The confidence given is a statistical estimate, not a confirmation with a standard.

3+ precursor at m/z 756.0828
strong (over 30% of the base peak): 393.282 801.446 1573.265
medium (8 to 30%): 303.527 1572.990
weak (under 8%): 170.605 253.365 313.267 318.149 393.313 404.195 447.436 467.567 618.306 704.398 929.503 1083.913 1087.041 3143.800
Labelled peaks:
mz,ion
704.398,y6
801.446,y7
929.503,y8
First choice: LTLYQELLSYLQPSETVLR
Reliability: 0.60
Not ruled out: none

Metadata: The sample was sourced from Schistosoma mansoni. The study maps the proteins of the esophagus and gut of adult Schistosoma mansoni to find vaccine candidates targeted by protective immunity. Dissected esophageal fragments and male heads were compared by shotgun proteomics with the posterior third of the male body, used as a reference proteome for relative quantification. Experimental condition: material: esophageal fragment; time: adult, 45 days after mouse infection. Cleaved with trypsin.